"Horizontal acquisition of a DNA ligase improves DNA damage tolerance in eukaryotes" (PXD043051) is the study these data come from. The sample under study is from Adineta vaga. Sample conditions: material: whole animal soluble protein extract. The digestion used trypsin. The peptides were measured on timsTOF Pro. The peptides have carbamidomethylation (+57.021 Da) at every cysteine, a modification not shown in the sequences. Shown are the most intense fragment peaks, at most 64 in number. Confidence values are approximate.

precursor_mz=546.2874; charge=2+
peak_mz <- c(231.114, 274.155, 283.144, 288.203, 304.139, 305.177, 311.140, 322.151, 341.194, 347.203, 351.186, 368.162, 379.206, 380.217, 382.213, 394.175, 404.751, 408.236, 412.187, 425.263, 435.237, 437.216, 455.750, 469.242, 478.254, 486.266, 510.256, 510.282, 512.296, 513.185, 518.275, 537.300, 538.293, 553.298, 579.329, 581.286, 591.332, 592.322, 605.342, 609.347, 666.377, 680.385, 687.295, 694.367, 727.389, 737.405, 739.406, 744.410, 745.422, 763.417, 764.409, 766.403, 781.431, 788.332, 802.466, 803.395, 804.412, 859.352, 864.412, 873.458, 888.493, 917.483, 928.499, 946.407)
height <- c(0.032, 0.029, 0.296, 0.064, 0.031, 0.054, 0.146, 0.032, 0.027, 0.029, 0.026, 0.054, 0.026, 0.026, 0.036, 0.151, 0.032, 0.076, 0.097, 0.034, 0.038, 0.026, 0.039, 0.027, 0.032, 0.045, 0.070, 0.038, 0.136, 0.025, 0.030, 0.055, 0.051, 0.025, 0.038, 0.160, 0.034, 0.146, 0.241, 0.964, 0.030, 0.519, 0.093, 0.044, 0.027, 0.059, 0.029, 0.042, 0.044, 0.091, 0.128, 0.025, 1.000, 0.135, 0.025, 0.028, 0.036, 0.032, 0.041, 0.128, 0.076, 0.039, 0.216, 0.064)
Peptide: YFTAPSHIR, probability 99%
Modified residues: none
Molecular formula: C51H74N14O13
Mass error: +3.9 ppm
Intensity explained: 67%
Bond coverage: 7 of 8
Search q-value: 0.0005
Observed mass: 1090.560 Da
Residues whose order the peaks leave open: I8-R9
Explained peaks: 283.144 -> a2; 288.203 -> y2; 304.139 -> int PSH-H2O; 305.177 -> y5^2; 311.140 -> b2; 322.151 -> int PSH; 382.213 -> y7-H2O^2; 394.175 -> b3-H2O; 408.236 -> y3-NH3; 412.187 -> b3; 425.263 -> y3; 435.237 -> int PSHI; 455.750 -> y8-H2O^2; 512.296 -> y4; 591.332 -> y5-H2O; 592.322 -> y5-NH3; 609.347 -> y5; 680.385 -> y6; 763.417 -> y7-H2O; 764.409 -> y7-NH3; 781.431 -> y7; 928.499 -> y8
Another precursor seems to contribute: HAGLMAISATGEGCHK [z=3] - 379.206 -> b4; 581.286 -> b6; 694.367 -> b7; 788.332 -> y7; 946.407 -> y9